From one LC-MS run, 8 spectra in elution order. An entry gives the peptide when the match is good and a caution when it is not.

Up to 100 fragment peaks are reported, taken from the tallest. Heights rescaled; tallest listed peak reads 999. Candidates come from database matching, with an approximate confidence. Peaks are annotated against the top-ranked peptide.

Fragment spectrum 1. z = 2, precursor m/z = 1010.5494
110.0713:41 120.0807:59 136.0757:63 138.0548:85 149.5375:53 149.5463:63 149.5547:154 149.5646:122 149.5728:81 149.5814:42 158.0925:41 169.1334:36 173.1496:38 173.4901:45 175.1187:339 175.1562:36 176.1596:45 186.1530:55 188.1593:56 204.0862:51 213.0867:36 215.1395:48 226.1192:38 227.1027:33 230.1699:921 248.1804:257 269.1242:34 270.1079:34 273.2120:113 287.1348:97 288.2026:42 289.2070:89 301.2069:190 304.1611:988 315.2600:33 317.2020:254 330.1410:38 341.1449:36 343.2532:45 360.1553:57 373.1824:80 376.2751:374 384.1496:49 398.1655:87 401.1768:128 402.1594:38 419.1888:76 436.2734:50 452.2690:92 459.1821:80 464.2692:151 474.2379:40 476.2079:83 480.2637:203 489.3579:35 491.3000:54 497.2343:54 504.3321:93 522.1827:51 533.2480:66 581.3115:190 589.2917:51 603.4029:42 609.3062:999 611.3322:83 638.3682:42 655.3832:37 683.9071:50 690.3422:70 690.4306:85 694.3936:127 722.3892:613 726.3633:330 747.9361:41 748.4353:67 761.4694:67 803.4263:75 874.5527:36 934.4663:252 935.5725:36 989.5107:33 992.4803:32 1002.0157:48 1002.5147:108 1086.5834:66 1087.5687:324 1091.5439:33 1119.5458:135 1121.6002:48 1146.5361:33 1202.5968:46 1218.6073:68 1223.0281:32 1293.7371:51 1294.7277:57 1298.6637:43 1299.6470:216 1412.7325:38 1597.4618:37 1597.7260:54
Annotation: 376.2751 = y1 +K[+229.1629], 504.3321 = y2 +Q, 603.4029 = y3 +V, 690.4306 = y4 +S, 761.4694 = y5 +A, 874.5527 = y6 +I, 1293.7371 = y10, 301.2069 = b1 +[+229.1629]-A, 464.2692 = b2 +Y, 611.3322 = b3 +F, 726.3633 = b4 +N[+0.9840], 638.3682 = y10-H2O^2, 273.2120 = a1, 436.2734 = a2, 120.0807 = imm F, 136.0757 = imm Y, 230.1699 = cleaved tag
Suggested sequence: [+229.1629]-AYFN[+0.9840]GQSFIASVQK[+229.1629] as its M+1 isotope
Confidence: good, 90%
Intensity explained: 24%; Order not fixed by the main ion series: G5-F8

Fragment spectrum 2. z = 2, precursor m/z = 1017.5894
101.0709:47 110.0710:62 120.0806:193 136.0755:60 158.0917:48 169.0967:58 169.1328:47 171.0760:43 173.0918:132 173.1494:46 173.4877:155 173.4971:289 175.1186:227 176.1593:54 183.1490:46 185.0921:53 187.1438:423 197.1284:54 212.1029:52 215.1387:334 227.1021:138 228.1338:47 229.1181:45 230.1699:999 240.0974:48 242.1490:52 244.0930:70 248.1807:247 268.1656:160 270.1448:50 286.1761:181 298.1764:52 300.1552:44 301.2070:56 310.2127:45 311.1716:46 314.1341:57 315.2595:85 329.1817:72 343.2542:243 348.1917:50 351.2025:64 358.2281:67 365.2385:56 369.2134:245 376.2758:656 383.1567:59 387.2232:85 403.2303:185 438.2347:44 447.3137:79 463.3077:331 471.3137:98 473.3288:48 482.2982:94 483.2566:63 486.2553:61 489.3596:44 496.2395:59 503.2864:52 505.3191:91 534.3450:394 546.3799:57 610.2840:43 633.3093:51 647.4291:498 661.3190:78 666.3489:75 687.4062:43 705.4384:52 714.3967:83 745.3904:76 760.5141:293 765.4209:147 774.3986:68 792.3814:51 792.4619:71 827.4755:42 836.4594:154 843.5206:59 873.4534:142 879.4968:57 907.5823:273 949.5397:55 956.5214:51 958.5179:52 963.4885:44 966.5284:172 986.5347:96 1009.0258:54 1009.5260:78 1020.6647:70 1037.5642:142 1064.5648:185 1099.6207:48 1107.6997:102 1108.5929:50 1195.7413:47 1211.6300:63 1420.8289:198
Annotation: 376.2758 = y1 +K[+229.1629], 463.3077 = y2 +S, 534.3450 = y3 +A, 647.4291 = y4 +I, 760.5141 = y5 +I, 907.5823 = y6 +F, 1020.6647 = y7 +L, 1107.6997 = y8 +S, 1420.8289 = y11 +PES, 215.1387 = b2 +TL, 286.1761 = b3 +A, 387.2232 = b4 +T, 197.1284 = b2-H2O, 268.1656 = b3-H2O, 369.2134 = b4-H2O, 482.2982 = b5-H2O, 187.1438 = a2, 311.1716 = int TLN-H2O, 314.1341 = int PES, 329.1817 = int TLN, 348.1917 = int SLF, 661.3190 = int PESSLF, 120.0806 = imm F, 230.1699 = cleaved tag
Suggested sequence: TLATLNPESSLFIIASK[+229.1629]
Confidence: firm, 99%
Precursor mass error: +1.5 ppm; Intensity explained: 49%; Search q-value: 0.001; Order not fixed by the main ion series: T1-L2, L5-N6, P7-S9

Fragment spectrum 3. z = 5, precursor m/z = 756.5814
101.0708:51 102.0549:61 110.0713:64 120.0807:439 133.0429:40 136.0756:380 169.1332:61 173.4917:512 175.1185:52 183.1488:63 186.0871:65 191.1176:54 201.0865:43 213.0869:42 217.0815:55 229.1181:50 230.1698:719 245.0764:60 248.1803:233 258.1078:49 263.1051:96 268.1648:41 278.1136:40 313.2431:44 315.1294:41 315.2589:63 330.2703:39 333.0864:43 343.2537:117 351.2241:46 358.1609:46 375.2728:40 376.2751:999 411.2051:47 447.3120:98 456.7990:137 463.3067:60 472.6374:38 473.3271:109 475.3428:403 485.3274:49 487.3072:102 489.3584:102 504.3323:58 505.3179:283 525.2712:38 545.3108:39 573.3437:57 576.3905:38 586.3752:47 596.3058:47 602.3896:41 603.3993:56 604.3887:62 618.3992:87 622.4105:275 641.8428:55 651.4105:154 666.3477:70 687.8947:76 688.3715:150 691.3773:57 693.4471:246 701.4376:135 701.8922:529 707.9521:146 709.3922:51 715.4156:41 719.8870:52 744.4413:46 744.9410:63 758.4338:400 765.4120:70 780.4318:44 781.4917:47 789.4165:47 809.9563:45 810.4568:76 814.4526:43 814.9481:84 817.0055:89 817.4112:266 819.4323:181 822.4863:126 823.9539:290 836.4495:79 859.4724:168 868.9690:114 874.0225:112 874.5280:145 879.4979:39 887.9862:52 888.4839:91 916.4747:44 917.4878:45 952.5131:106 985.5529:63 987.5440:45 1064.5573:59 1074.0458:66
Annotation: 376.2751 = y1 +K[+229.1629], 475.3428 = y2 +V, 622.4105 = y3 +F, 693.4471 = y4 +A, 822.4863 = y5 +E, 985.5529 = y6 +Y, 343.2537 = b1 +[+229.1629]-L, 573.3437 = b3 +TE, 688.3715 = b4 +D, 817.4112 = b5 +E, 916.4747 = b6 +V, 701.8922 = b8^2 +EK[+229.1629], 758.4338 = b9^2 +L, 823.9539 = b10^2 +M, 859.4724 = b11^2 +A, 887.9862 = b12^2 +G, 1074.0458 = b15^2 +QED, 814.9481 = b10-H2O^2, 315.2589 = a1, 789.4165 = a5, 888.4839 = a6, 186.0871 = int GQ, 201.0865 = int EA, 217.0815 = int ED-CO, 229.1181 = int EV, 245.0764 = int ED, 258.1078 = int QE, 278.1136 = int NY, 315.1294 = int GQE, 333.0864 = int N[+0.9840]GC[+57.0215], 358.1609 = int EVE, 487.3072 = int EK[+229.1629], 586.3752 = int VEK[+229.1629], 602.3896 = int K[+229.1629]LM, 715.4156 = int EVEK[+229.1629], 101.0708 = imm Q, 102.0549 = imm E, 120.0807 = imm F, 133.0429 = imm C(cam), 136.0756 = imm Y, 230.1698 = cleaved tag
Suggested sequence: [+229.1629]-LTEDEVEK[+229.1629]LMAGQEDSN[+0.9840]GC[+57.0215]INYEAFVK[+229.1629] as its M+1 isotope
Confidence: fair, 75%
Alternative assignments: [+229.1629]-LTEDEVEK[+229.1629]LMAGQEDSNGC[+57.0215]IN[+0.9840]YEAFVK[+229.1629] as its M+1 isotope - speculative, 10%; something unlisted - speculative, 15%

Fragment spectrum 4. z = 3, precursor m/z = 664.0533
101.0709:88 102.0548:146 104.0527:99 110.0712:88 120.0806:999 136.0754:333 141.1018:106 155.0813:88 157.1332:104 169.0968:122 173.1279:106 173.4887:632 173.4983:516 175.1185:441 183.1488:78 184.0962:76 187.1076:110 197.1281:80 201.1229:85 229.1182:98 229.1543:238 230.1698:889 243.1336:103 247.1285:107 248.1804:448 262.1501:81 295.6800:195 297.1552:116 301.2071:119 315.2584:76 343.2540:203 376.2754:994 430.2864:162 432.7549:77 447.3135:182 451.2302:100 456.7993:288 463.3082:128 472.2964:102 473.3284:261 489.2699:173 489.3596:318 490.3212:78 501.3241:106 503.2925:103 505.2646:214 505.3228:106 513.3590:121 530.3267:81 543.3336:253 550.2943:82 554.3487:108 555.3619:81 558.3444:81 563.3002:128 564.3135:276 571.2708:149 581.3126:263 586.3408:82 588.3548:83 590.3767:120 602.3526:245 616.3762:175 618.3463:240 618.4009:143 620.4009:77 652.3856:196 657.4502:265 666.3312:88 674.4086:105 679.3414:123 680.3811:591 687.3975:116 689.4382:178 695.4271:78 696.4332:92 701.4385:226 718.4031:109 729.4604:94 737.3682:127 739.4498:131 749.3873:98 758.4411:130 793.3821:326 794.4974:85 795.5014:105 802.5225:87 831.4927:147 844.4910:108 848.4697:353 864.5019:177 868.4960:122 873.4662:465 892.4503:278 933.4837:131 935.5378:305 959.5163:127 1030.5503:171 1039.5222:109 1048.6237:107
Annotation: 376.2754 = y1 +K[+229.1629], 489.3596 = y2 +L, 618.4009 = y3 +E, 689.4382 = y4 +A, 802.5225 = y5 +L, 343.2540 = b1 +[+229.1629]-L, 501.3241 = b3 +TG, 687.3975 = b4 +W, 758.4411 = b5 +A, 873.4662 = b6 +D, 315.2584 = a1, 473.3284 = a3, 102.0548 = imm E, 230.1698 = cleaved tag
Suggested sequence: [+229.1629]-LTGWADVSGALAELK[+229.1629] as its M+1 isotope
Confidence: firm, 99%
Intensity explained: 22%; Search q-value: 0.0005; Order not fixed by the main ion series: T2-G3, V7-A10

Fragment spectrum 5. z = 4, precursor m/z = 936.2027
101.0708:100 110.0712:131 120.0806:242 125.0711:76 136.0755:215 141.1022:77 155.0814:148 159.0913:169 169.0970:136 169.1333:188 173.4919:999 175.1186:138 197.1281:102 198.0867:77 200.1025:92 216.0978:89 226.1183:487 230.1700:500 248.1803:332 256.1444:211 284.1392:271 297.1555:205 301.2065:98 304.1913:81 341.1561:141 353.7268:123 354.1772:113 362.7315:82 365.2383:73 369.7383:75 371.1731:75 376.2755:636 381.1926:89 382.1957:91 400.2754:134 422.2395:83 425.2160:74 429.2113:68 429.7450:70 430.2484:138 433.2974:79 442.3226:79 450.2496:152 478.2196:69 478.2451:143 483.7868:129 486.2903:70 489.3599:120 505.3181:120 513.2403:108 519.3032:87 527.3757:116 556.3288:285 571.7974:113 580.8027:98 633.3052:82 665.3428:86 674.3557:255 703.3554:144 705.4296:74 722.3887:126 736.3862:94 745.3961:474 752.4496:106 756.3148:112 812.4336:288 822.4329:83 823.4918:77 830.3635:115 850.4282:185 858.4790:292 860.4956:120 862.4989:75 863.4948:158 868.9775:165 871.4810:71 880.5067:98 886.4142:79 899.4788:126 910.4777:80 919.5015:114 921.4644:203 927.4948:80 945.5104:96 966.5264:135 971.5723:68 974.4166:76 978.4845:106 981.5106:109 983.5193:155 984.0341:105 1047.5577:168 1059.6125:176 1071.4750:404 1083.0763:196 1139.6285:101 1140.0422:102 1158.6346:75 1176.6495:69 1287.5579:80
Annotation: 175.1186 = y1 +R, 478.2196 = y4 +SSE, 756.3148 = y6 +YD, 974.4166 = y8 +AF, 1071.4750 = y9 +P, 301.2065 = b1 +[+229.1629]-A, 400.2754 = b2 +V, 850.4282 = b6, 921.4644 = b7 +A, 978.4845 = b8 +G, 556.3288 = b4-H3PO4, 752.4496 = b6-H3PO4, 823.4918 = b7-H3PO4, 880.5067 = b8-H3PO4, 1176.6495 = b11-H3PO4, 822.4329 = a6, 101.0708 = imm Q, 120.0806 = imm F, 136.0755 = imm Y, 159.0913 = imm W, 230.1700 = cleaved tag
Suggested sequence: [+229.1629]-AVSS[+79.9663]PVAGPAQPPPWPQPVPWSQPAFYDSSER
Confidence: tentative, 60%
Alternative assignments: [+229.1629]-AVS[+79.9663]SPVAGPAQPPPWPQPVPWSQPAFYDSSER - speculative, 25%
Too few site-determining ions to place the modification firmly.
Protein match: Synaptopodin-2 (SYNPO2, A0A4X1V8J5); Position in protein: 632-663

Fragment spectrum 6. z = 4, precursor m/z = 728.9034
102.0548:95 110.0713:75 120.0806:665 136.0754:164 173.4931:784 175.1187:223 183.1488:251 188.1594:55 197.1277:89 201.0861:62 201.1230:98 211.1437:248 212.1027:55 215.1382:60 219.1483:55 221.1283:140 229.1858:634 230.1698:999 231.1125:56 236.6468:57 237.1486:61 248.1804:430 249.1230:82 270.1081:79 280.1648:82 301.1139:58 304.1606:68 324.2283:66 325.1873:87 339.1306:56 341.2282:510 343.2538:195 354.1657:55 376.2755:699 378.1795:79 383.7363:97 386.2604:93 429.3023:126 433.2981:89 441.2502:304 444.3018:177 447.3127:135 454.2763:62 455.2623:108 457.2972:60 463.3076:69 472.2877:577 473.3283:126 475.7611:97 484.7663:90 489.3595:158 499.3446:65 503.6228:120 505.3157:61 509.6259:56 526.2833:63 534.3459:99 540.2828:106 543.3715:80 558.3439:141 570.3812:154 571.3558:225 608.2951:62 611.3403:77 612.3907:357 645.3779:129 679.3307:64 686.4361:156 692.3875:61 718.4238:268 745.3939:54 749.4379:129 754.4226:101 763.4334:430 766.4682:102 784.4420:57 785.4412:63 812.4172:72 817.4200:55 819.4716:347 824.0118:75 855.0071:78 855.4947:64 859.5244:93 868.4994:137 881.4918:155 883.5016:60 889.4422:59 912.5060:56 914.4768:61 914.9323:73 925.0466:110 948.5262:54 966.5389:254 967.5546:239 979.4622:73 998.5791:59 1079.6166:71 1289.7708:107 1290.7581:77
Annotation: 175.1187 = y1 +R, 472.2877 = y4 +PTV, 236.6468 = y4^2, 571.3558 = y5 +V, 718.4238 = y6 +F, 819.4716 = y7 +T, 966.5389 = y8 +F, 1079.6166 = y9 +I, 1289.7708 = y11 +PL, 645.3779 = y11^2, 824.0118 = y12^2 +K[+229.1629], 859.5244 = y13^2 +A, 343.2538 = b1 +[+229.1629]-L, 444.3018 = b2 +T, 543.3715 = b3 +V, 979.4622 = b7, 812.4172 = b11^2, 454.2763 = y4-H2O, 455.2623 = y4-NH3, 948.5262 = y8-H2O, 612.3907 = b4-H3PO4, 766.4682 = b6-H3PO4, 881.4918 = b7-H3PO4, 763.4334 = b11-H3PO4^2, 868.4994 = b13-H3PO4^2, 925.0466 = b14-H3PO4^2, 998.5791 = b15-H3PO4^2, 270.1081 = int PGD, 324.2283 = int PLI, 558.3439 = int EAK[+229.1629], 102.0548 = imm E, 120.0806 = imm F, 230.1698 = cleaved tag
Suggested sequence: [+229.1629]-LTVS[+79.9663]PGDSEAK[+229.1629]PLIFTFVPTVR
Confidence: firm, 98%
Precursor mass error: -0.7 ppm; Intensity explained: 43%; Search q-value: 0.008; Order not fixed by the main ion series: S4-D7, S8-E9, P12-L13, P19-V21

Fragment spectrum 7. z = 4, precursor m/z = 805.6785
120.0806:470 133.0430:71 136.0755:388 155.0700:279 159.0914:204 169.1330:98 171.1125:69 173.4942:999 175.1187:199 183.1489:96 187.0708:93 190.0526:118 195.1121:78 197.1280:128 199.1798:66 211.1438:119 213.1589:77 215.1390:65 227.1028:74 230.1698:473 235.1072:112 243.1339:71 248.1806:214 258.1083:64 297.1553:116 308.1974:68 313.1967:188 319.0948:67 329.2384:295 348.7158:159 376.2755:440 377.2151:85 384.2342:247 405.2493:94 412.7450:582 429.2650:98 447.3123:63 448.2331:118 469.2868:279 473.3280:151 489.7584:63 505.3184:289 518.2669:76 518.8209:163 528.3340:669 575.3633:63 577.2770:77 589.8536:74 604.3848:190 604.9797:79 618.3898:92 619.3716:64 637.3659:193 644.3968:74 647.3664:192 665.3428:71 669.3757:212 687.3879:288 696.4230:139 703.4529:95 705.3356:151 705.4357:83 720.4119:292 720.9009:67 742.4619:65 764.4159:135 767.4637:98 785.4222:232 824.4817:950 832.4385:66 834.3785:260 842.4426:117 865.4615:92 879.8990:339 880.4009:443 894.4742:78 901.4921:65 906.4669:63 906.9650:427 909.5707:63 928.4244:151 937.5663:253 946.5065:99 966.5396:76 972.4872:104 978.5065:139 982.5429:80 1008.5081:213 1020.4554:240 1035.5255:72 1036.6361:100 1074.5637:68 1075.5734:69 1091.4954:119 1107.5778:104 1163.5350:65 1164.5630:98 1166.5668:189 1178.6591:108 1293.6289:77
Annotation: 175.1187 = y1 +R, 448.2331 = y3 +C[+57.0215]L, 577.2770 = y4 +E, 705.3356 = y5 +Q, 834.3785 = y6 +E, 1020.4554 = y7 +W, 1091.4954 = y8 +A, 879.8990 = y14^2, 928.4244 = y15^2 +P, 429.2650 = b3 +[+229.1629]-AAG, 528.3340 = b4 +V, 696.4230 = b6 +PA, 767.4637 = b7 +A, 824.4817 = b8 +G, 937.5663 = b9 +L, 1036.6361 = b10 +V, 909.5707 = a9, 297.1553 = int PAAG, 308.1974 = int PPL, 405.2493 = int PPPL, 133.0430 = imm C(cam), 159.0914 = imm W, 230.1698 = cleaved tag, 880.4009 = y14^2 13C
Suggested sequence: [+229.1629]-AAGVPAAGLVLITPPPLC[+57.0215]EAAWEQEC[+57.0215]LR as its M+1 isotope
Confidence: firm, 99%
Intensity explained: 32%; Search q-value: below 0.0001; Order not fixed by the main ion series: A1-G3, P5-A6, L11-T13, P15-A20, C26-L27

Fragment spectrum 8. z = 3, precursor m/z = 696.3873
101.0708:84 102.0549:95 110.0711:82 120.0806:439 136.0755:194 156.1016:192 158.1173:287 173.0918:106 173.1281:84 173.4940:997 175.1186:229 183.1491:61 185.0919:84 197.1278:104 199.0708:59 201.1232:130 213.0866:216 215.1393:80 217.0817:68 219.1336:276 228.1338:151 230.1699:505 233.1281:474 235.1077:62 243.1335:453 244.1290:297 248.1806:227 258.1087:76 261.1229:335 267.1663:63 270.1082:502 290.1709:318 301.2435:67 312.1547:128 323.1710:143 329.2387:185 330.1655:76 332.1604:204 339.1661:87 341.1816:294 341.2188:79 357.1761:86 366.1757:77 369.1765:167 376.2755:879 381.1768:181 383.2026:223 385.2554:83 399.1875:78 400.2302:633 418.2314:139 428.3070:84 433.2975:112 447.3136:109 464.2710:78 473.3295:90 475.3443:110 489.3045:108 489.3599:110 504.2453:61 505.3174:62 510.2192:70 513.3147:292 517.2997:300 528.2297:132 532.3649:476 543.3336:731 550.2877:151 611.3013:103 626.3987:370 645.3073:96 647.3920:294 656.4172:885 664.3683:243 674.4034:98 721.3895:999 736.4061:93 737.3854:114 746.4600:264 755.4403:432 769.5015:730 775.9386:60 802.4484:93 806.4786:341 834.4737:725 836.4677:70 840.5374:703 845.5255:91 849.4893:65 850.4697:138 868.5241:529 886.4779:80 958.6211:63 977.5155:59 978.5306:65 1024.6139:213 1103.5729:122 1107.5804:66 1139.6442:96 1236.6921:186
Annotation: 175.1186 = y1 +R, 400.2302 = y3 +PQ, 513.3147 = y4 +I, 626.3987 = y5 +L, 755.4403 = y6 +E, 868.5241 = y7 +L, 1024.6139 = y9 +GV, 1139.6442 = y10 +D, 418.2314 = b2 +[+229.1629]-GM, 517.2997 = b3 +V, 664.3683 = b4 +F, 721.3895 = b5 +G, 834.4737 = b6 +I, 383.2026 = y3-NH3, 489.3045 = a3, 806.4786 = a6, 399.1875 = int GIP[+15.9949]D, 101.0708 = imm Q, 102.0549 = imm E, 120.0806 = imm F, 230.1699 = cleaved tag
Suggested sequence: [+229.1629]-GMVFGIP[+15.9949]DGVLELIPQR as its M+1 isotope
Confidence: firm, 99%
Intensity explained: 31%; Order not fixed by the main ion series: G1-M2, G9-V10, P15-Q16

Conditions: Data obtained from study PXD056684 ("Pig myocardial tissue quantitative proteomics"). Sample: Sus scrofa domesticus. The digest was prepared with trypsin. Instrument: Orbitrap Fusion, HCD.